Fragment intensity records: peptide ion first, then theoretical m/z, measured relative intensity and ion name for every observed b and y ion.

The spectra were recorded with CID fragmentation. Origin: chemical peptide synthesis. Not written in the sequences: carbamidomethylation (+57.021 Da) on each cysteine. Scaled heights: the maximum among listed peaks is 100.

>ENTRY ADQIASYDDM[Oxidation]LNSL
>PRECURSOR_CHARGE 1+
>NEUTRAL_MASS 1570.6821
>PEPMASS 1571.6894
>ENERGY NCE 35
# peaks
446.261 [1] <y4>
499.251 [4] <b5>
586.283 [2] <b6>
593.296 [6] <y5>
708.323 [5] <y6>
749.346 [14] <b7>
823.350 [13] <y7>
864.373 [13] <b8>
979.400 [16] <b9>
986.414 [23] <y8>
1073.446 [60] <y9>
1126.436 [47] <b10>
1144.483 [48] <y10>
1239.520 [60] <b11>
1257.567 [18] <y11>
1353.563 [63] <b12>
1385.625 [20] <y12>
1440.595 [100] <b13>
1500.652 [4] <y13>

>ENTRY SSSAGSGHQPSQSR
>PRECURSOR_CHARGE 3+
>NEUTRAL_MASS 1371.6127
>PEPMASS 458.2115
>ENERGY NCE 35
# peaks
175.071 [12] <b2>
175.119 [12] <y1>
239.124 [1] <y4²⁺>
262.103 [2] <b3>
262.151 [2] <y2>
287.651 [3] <y5²⁺>
333.140 [6] <b4>
336.141 [1] <b8²⁺>
390.162 [3] <b5>
390.210 [3] <y3>
400.170 [18] <b9²⁺>
420.210 [3] <y7²⁺>
448.696 [13] <b10²⁺>
448.720 [13] <y8²⁺>
477.194 [3] <b6>
477.242 [3] <y4>
492.212 [16] <b11²⁺>
492.236 [16] <y9²⁺>
520.747 [62] <y10²⁺>
534.215 [1] <b7>
556.242 [26] <b12²⁺>
556.266 [26] <y11²⁺>
574.294 [6] <y5>
599.758 [100] <b13²⁺>
599.782 [100] <y12²⁺>
643.298 [7] <y13²⁺>
671.274 [1] <b8>
702.353 [1] <y6>
799.333 [1] <b9>

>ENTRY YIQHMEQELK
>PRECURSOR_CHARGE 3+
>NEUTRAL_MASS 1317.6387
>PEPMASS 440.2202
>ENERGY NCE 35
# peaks
147.113 [6] <y1>
195.123 [1] <y3²⁺>
259.153 [2] <y4²⁺>
260.197 [20] <y2>
271.640 [2] <b4²⁺>
277.155 [23] <b2>
323.674 [3] <y5²⁺>
337.160 [2] <b5²⁺>
389.194 [9] <y6²⁺>
389.239 [9] <y3>
401.681 [7] <b6²⁺>
405.213 [6] <b3>
457.724 [8] <y7²⁺>
465.711 [3] <b7²⁺>
517.298 [6] <y4>
521.753 [100] <y8²⁺>
530.232 [10] <b8²⁺>
542.272 [4] <b4>
578.295 [36] <y9²⁺>
586.774 [4] <b9²⁺>
646.341 [6] <y5>
673.313 [1] <b5>
777.381 [6] <y6>
802.355 [1] <b6>
914.440 [2] <y7>
930.414 [1] <b7>
1042.499 [1] <y8>
1059.456 [1] <b8>

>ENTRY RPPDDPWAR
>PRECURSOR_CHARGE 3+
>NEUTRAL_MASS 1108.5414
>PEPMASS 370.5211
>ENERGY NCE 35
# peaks
175.119 [7] <y1>
176.111 [1] <b3²⁺>
216.621 [2] <y3²⁺>
233.624 [3] <b4²⁺>
246.156 [19] <y2>
254.161 [9] <b2>
265.148 [100] <y4²⁺>
291.138 [28] <b5²⁺>
322.661 [14] <y5²⁺>
339.664 [22] <b6²⁺>
351.214 [7] <b3>
428.701 [11] <y7²⁺>
432.235 [41] <y3>
432.704 [41] <b7²⁺>
466.241 [10] <b4>
468.222 [4] <b8²⁺>
477.227 [5] <y8²⁺>
529.288 [21] <y4>
581.268 [39] <b5>
644.315 [2] <y5>
678.321 [1] <b6>
759.342 [1] <y6>
856.395 [1] <y7>
864.400 [1] <b7>
953.448 [1] <y8>

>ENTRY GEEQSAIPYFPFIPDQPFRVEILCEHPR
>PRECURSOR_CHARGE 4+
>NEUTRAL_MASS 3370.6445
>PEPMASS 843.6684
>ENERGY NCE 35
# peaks
271.134 [1] <y6³⁺>
272.172 [1] <y2>
308.829 [1] <y7³⁺>
316.114 [1] <b3>
351.843 [1] <y8³⁺>
406.198 [1] <y6²⁺>
409.231 [1] <y3>
444.173 [1] <b4>
462.740 [1] <y7²⁺>
518.273 [1] <y12³⁺>
527.261 [1] <y8²⁺>
531.205 [2] <b5>
538.273 [1] <y4>
560.959 [1] <y13³⁺>
599.302 [1] <y14³⁺>
602.242 [5] <b6>
669.347 [1] <y16³⁺>
698.304 [4] <y5>
715.326 [13] <b7>
728.380 [1] <y11²⁺>
750.721 [8] <y18³⁺>
776.906 [2] <y12²⁺>
799.744 [8] <y19³⁺>
854.098 [1] <y20³⁺>
886.449 [100] <y21³⁺>
898.449 [1] <y14²⁺>
924.472 [77] <y7>
946.975 [16] <y15²⁺>
975.442 [1] <b9>
976.834 [10] <y24³⁺>
1003.517 [2] <y16²⁺>
1053.515 [1] <y8>
1066.518 [1] <b27³⁺>
1077.052 [1] <y17²⁺>
1105.548 [1] <y27³⁺>
1110.542 [1] <b19²⁺>
1122.510 [1] <b10>
1125.578 [20] <y18²⁺>
1152.583 [1] <y9>
1199.112 [4] <y19²⁺>
1219.563 [1] <b11>
1224.597 [1] <b21²⁺>
1280.644 [1] <y20²⁺>
1281.139 [1] <b22²⁺>
1308.684 [1] <y10>
1329.170 [4] <y21²⁺>
1366.631 [1] <b12>
1385.712 [1] <y22²⁺>
1417.697 [1] <b24²⁺>
1421.231 [1] <y23²⁺>
1455.753 [1] <y11>
1464.747 [1] <y24²⁺>
1479.715 [1] <b13>
1482.218 [1] <b25²⁺>
1550.747 [1] <b26²⁺>
1552.805 [1] <y12>
1691.795 [1] <b15>
1916.906 [1] <b17>

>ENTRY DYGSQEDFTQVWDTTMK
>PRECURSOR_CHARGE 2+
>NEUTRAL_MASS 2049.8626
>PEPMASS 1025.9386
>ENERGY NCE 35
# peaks
336.119 [2] <b3>
379.201 [5] <y3>
423.151 [2] <b4>
480.249 [12] <y4>
551.210 [4] <b5>
555.268 [1] <y9²⁺>
595.276 [33] <y5>
680.252 [11] <b6>
686.316 [1] <y11²⁺>
750.837 [1] <y12²⁺>
781.355 [100] <y6>
795.279 [9] <b7>
880.423 [47] <y7>
942.348 [20] <b8>
1008.482 [47] <y8>
1043.395 [9] <b9>
1109.530 [51] <y9>
1171.454 [15] <b10>
1256.598 [26] <y10>
1270.522 [44] <b11>
1371.625 [37] <y11>
1456.602 [18] <b12>
1500.667 [25] <y12>
1571.629 [6] <b13>
1628.726 [6] <y13>
1672.676 [4] <b14>
1715.758 [1] <y14>
1772.780 [1] <y15>
1773.724 [3] <b15>
1904.764 [2] <b16>

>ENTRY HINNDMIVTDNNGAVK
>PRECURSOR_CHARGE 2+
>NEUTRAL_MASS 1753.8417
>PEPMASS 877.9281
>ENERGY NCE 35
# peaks
251.150 [3] <b2>
317.218 [7] <y3>
365.193 [7] <b3>
374.240 [6] <y4>
459.238 [7] <y9²⁺>
469.232 [3] <b8²⁺>
479.236 [18] <b4>
488.283 [12] <y5>
519.755 [14] <b9²⁺>
577.269 [29] <b10²⁺>
581.300 [4] <y11²⁺>
594.263 [33] <b5>
602.326 [60] <y6>
634.290 [14] <b11²⁺>
691.312 [21] <b12²⁺>
717.353 [14] <y7>
719.823 [20] <b13²⁺>
725.304 [24] <b6>
752.857 [32] <y14²⁺>
755.341 [31] <b14²⁺>
804.875 [42] <b15²⁺>
809.399 [2] <y15²⁺>
818.400 [100] <y8>
838.388 [96] <b7>
917.469 [75] <y9>
937.456 [49] <b8>
1030.553 [42] <y10>
1038.504 [4] <b9>
1153.531 [31] <b10>
1161.593 [49] <y11>
1267.574 [7] <b11>
1276.620 [16] <y12>
1381.616 [11] <b12>
1390.663 [15] <y13>
1438.638 [1] <b13>
1504.706 [96] <y14>
1509.675 [8] <b14>
1608.744 [14] <b15>

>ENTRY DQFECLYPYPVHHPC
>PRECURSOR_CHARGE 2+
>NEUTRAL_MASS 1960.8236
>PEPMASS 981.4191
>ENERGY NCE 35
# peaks
276.101 [2] <y2>
391.161 [2] <b3>
413.160 [3] <y3>
455.205 [1] <y7²⁺>
520.204 [5] <b4>
550.219 [9] <y4>
585.263 [3] <y9²⁺>
641.805 [1] <y10²⁺>
649.287 [4] <y5>
680.234 [4] <b5>
721.821 [3] <y11²⁺>
746.340 [35] <y6>
775.343 [10] <b12²⁺>
786.342 [7] <y12²⁺>
793.319 [16] <b6>
859.876 [15] <y13²⁺>
892.398 [24] <b14²⁺>
909.404 [12] <y7>
923.906 [34] <y14²⁺>
956.382 [26] <b7>
1006.456 [100] <y8>
1053.435 [3] <b8>
1169.520 [39] <y9>
1216.498 [13] <b9>
1282.604 [8] <y10>
1313.551 [2] <b10>
1412.619 [5] <b11>
1442.634 [7] <y11>
1549.678 [4] <b12>
1571.677 [2] <y12>
1686.737 [14] <b13>
1718.745 [1] <y13>
1783.790 [1] <b14>
1846.804 [1] <y14>

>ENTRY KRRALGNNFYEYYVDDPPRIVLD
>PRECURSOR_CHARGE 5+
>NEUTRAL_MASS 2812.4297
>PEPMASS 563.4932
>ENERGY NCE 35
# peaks
209.147 [1] <b5³⁺>
221.156 [1] <b3²⁺>
228.154 [1] <b6³⁺>
247.129 [20] <y2>
266.168 [1] <b7³⁺>
285.203 [1] <b2>
304.182 [2] <b8³⁺>
308.195 [1] <y5²⁺>
313.216 [1] <b5²⁺>
346.197 [2] <y3>
353.205 [14] <b9³⁺>
405.248 [32] <y7²⁺>
407.560 [31] <b10³⁺>
441.304 [5] <b3>
450.574 [91] <b11³⁺>
455.770 [44] <b8²⁺>
459.281 [4] <y4>
504.928 [100] <b12³⁺>
512.342 [2] <b4>
520.275 [19] <y9²⁺>
569.809 [7] <y10²⁺>
592.306 [25] <b14³⁺>
610.836 [32] <b10²⁺>
615.382 [3] <y5>
651.340 [66] <y11²⁺>
675.357 [84] <b11²⁺>
682.447 [2] <b6>
701.341 [10] <b17³⁺>
712.435 [14] <y6>
732.872 [49] <y12²⁺>
733.692 [14] <b18³⁺>
756.889 [66] <b12²⁺>
785.726 [17] <b19³⁺>
796.490 [3] <b7>
797.393 [31] <y13²⁺>
809.488 [21] <y7>
838.421 [20] <b13²⁺>
843.752 [1] <y21³⁺>
878.925 [20] <y14²⁺>
887.955 [3] <b14²⁺>
895.786 [1] <y22³⁺>
910.533 [1] <b8>
924.515 [4] <y8>
945.468 [4] <b15²⁺>
952.459 [1] <y15²⁺>
1002.982 [17] <b16²⁺>
1009.481 [1] <y16²⁺>
1039.542 [3] <y9>
1051.508 [1] <b17²⁺>
1057.601 [1] <b9>
1066.502 [1] <y17²⁺>
1095.013 [1] <y18²⁺>
1138.610 [1] <y10>
1220.665 [1] <b10>
1265.124 [1] <y21²⁺>
1301.674 [1] <y11>
1349.707 [1] <b11>
1512.771 [1] <b12>

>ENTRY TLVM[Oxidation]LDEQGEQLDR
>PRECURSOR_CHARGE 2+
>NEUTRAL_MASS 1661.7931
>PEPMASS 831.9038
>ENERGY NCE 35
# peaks
290.146 [12] <y2>
314.207 [6] <b3>
403.230 [19] <y3>
423.209 [1] <y7²⁺>
461.243 [15] <b4>
531.289 [36] <y4>
545.244 [1] <y9²⁺>
574.327 [15] <b5>
601.786 [1] <y10²⁺>
660.331 [15] <y5>
675.304 [40] <y11²⁺>
689.354 [20] <b6>
717.353 [78] <y6>
724.838 [100] <y12²⁺>
781.380 [4] <y13²⁺>
818.396 [12] <b7>
845.411 [33] <y7>
946.455 [25] <b8>
974.454 [37] <y8>
1003.477 [7] <b9>
1089.481 [74] <y9>
1132.519 [19] <b10>
1202.565 [48] <y10>
1260.578 [14] <b11>
1349.600 [33] <y11>
1373.662 [14] <b12>
1448.669 [6] <y12>
1488.689 [10] <b13>
1561.753 [1] <y13>

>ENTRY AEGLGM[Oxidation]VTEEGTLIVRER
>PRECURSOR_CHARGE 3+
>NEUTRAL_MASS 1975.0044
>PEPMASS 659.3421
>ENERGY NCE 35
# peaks
201.087 [3] <b2>
258.108 [5] <b3>
280.169 [1] <y4²⁺>
304.162 [1] <y2>
336.711 [1] <y5²⁺>
371.193 [4] <b4>
393.253 [1] <y6²⁺>
428.214 [1] <b5>
443.777 [1] <y7²⁺>
460.263 [1] <y3>
472.288 [2] <y8²⁺>
536.809 [4] <y9²⁺>
559.331 [2] <y4>
575.249 [4] <b6>
601.330 [5] <y10²⁺>
651.854 [18] <y11²⁺>
672.415 [2] <y5>
674.318 [2] <b7>
701.388 [14] <y12²⁺>
774.906 [10] <y13²⁺>
775.365 [7] <b8>
785.499 [1] <y6>
803.417 [100] <y14²⁺>
836.932 [2] <b16²⁺>
859.959 [6] <y15²⁺>
886.547 [3] <y7>
888.470 [89] <y16²⁺>
901.454 [3] <b17²⁺>
904.408 [1] <b9>
943.568 [1] <y8>
1033.451 [1] <b10>
1072.611 [1] <y9>
1090.472 [1] <b11>
1191.520 [1] <b12>
1201.654 [1] <y10>
1302.701 [1] <y11>
1516.756 [1] <b15>

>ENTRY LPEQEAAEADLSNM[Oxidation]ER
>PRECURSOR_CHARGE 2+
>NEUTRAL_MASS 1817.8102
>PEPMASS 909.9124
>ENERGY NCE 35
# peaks
304.162 [2] <y2>
340.187 [3] <b3>
451.197 [6] <y3>
468.245 [7] <b4>
565.240 [19] <y4>
597.288 [26] <b5>
652.272 [55] <y5>
668.325 [18] <b6>
676.293 [1] <y12²⁺>
739.362 [24] <b7>
740.323 [5] <y13²⁺>
765.356 [78] <y6>
853.370 [45] <y15²⁺>
868.405 [46] <b8>
880.383 [66] <y7>
939.442 [19] <b9>
951.420 [100] <y8>
1054.469 [58] <b10>
1080.463 [77] <y9>
1151.500 [89] <y10>
1167.553 [20] <b11>
1222.537 [68] <y11>
1254.585 [6] <b12>
1351.579 [33] <y12>
1479.638 [9] <y13>
1515.663 [2] <b14>
1608.681 [11] <y14>
1644.706 [9] <b15>
1705.733 [1] <y15>

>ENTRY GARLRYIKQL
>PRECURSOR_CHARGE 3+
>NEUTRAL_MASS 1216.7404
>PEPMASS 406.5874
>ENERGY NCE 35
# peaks
129.066 [1] <b2>
132.102 [2] <y1>
143.087 [1] <b3²⁺>
194.631 [1] <y3²⁺>
199.629 [1] <b4²⁺>
251.173 [1] <y4²⁺>
260.160 [1] <y2>
285.167 [1] <b3>
359.211 [4] <b6²⁺>
388.255 [1] <y3>
398.251 [1] <b4>
410.756 [1] <y6²⁺>
415.753 [14] <b7²⁺>
467.298 [1] <y7²⁺>
479.801 [100] <b8²⁺>
501.340 [1] <y4>
543.830 [23] <b9²⁺>
580.867 [1] <y9²⁺>
664.403 [1] <y5>
717.415 [1] <b6>
820.504 [1] <y6>
830.500 [1] <b7>
933.588 [1] <y7>